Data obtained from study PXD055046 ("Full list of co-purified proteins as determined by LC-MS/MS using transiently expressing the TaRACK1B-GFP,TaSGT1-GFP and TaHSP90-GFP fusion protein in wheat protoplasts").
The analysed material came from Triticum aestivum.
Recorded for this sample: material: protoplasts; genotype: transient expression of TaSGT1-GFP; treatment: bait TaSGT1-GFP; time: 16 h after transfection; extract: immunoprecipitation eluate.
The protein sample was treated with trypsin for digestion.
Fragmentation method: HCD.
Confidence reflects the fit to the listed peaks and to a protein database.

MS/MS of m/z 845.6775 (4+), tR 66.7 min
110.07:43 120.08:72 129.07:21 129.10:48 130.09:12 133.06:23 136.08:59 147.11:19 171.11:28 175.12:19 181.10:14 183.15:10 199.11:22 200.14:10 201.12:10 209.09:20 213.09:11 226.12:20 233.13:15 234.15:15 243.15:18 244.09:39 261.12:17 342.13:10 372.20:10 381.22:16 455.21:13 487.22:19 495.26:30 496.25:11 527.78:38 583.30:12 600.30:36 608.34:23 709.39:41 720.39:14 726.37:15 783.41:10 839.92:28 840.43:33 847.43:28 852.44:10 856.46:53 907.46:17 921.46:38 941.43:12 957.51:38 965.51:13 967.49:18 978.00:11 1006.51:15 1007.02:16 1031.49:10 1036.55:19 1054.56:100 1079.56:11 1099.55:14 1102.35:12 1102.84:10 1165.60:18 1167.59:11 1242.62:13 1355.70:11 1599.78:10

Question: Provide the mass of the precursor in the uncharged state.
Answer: 3378.681 Da, which is the difference m/z − 1.00728 multiplied by 4.

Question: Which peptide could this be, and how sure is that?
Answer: NKEDLPDELIFHINYLGADQPTFTLNFSK
Probability: 0.99

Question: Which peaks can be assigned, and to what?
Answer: 110.07 [Imm-H] | 120.08 [Imm-F] | 129.07 [int(GA)] | 129.10 [y1-H2O] | 130.09 [y1-NH3] | 136.08 [Imm-Y] | 147.11 [y1] | 171.11 [int(LG)] | 181.10 [int(PT-H2O)] | 199.11 [int(PT)] | 213.09 [int(PD)] | 226.12 [b2-NH3] | 234.15 [y2] | 243.15 [b2] | 244.09 [int(DQ)] | 342.13 [int(PDE)] | 381.22 [y3] | 487.22 [b4] | 495.26 [y4] | 527.78 [y9²⁺] | 583.30 [y10-NH3²⁺] | 600.30 [b5] | 608.34 [y5] | 709.39 [y6] | 726.37 [b12²⁺] | 839.92 [b14²⁺] | 840.43 [b14²⁺ isotope] | 856.46 [y7] | 921.46 [b15²⁺] | 941.43 [b8] | 957.51 [y8] | 978.00 [b16²⁺] | 1006.51 [b17²⁺] | 1036.55 [y9-H2O] | 1054.56 [y9] | 1099.55 [b19²⁺] | 1165.60 [y10-NH3] | 1167.59 [b10]

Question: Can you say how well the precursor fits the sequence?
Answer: +1.1 ppm, based on a calculated m/z of 845.6766.